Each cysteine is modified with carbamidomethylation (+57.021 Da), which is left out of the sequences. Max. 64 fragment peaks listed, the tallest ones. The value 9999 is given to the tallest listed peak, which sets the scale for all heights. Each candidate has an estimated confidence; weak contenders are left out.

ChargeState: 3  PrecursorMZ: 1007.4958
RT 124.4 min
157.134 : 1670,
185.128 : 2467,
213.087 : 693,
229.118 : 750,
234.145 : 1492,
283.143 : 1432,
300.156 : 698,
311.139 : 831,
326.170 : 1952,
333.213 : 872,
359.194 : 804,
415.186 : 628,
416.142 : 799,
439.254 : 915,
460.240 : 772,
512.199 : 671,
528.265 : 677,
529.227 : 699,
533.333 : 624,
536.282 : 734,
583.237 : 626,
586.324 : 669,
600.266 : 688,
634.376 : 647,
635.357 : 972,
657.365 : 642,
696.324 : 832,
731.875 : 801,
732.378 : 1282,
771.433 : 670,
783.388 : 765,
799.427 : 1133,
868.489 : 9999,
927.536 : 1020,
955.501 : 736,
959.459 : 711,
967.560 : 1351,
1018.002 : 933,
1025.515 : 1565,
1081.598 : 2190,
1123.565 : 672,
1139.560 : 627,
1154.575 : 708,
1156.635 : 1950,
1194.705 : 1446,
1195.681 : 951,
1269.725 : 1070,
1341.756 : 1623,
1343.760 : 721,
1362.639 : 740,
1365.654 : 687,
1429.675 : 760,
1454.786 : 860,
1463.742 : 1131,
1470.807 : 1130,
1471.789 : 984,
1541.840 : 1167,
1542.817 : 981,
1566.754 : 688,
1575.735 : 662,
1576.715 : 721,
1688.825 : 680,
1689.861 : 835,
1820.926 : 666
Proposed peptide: LAIDDNASSVSQMM[Oxidation]AEFLNVPHTTVVSK (50%); LAIDDNASSVSQM[Oxidation]MAEFLNVPHTTVVSK (50%)
Same sequence; the site is what is uncertain.
Neutral mass: 3019.466 Da
Peak annotations (first sequence): 157.134 -> a2; 185.128 -> b2; 229.118 -> internal ID; 234.145 -> y2; 300.156 -> internal AID; 333.213 -> y3; 415.186 -> internal AIDD; 416.142 -> internal DDNA; 528.265 -> b5; 533.333 -> y5; 536.282 -> internal PHTTV; 634.376 -> y6; 696.324 -> b7-NH3; 771.433 -> y7; 868.489 -> y8; 967.560 -> y9; 1018.002 -> y18++; 1081.598 -> y10; 1154.575 -> y21++; 1341.756 -> y12; 1470.807 -> y13; 1541.840 -> y14

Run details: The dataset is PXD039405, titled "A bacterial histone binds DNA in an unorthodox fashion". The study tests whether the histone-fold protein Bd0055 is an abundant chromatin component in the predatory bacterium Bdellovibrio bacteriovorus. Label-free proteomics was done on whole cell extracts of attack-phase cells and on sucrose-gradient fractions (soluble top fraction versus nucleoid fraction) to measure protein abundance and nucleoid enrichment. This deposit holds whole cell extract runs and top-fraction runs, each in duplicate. Sample conditions: organism: Bdellovibrio bacteriovorus; material: cells; extract: whole cell extract; method: Q Exactive, HCD, 120 min gradient. Enzymatic digestion was performed using trypsin. Fragmentation used: HCD.